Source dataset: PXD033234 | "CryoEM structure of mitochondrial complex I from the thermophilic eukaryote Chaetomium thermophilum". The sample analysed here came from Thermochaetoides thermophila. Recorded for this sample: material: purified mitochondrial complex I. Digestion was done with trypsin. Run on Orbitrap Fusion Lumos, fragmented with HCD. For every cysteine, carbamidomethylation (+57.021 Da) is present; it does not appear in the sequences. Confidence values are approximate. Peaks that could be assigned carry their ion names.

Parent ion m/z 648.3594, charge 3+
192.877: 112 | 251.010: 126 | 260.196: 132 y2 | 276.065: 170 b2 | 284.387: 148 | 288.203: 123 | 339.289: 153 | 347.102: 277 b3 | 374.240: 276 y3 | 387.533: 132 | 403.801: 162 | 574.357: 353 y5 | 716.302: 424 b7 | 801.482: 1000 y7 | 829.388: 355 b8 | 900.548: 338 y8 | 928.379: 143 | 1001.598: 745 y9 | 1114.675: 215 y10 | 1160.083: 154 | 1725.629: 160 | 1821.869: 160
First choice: CDAIAQGLITVVQSLNLK
Confidence in the match: very strong, 99%
PTMs: only the fixed ones
Precursor error: +0.3 ppm
Cleavages seen: 10 of 17
Protein: Succinate--CoA ligase [ADP-forming] subunit beta, mitochondrial (CTHT_0005390, G0RY46)
Measured neutral mass: 1942.056 Da